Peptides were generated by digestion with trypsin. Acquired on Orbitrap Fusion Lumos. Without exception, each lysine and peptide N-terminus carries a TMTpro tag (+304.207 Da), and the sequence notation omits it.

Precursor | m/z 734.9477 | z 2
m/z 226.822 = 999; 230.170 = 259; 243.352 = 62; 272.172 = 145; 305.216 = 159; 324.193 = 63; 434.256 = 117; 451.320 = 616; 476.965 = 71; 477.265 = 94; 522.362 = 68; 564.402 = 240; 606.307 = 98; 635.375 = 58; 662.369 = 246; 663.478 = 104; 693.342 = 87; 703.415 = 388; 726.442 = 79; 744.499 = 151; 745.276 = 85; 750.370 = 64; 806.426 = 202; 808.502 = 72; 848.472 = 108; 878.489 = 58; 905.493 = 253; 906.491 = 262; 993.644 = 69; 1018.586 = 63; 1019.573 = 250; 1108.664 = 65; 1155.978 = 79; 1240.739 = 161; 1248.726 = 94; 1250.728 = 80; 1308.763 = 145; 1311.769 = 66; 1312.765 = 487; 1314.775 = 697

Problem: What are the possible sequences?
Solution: GDESLVIK, confident, 99%

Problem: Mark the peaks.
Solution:
ion	m/z
y1	451.320
y2	564.402
y3	663.478
b2	477.265
b3	606.307
b4	693.342
b5	806.426
b6	905.493
b7	1018.586
precursor-NH3++	726.442
cleaved tag	305.216
b6 M+1	906.491

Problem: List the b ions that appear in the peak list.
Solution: b2, b3, b4, b5, b6 and b7.

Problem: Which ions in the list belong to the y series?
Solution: y1, y2 and y3.

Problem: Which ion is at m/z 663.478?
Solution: The identity of the m/z 663.478 peak is y3: the last 3 residues (VIK), charge 1+.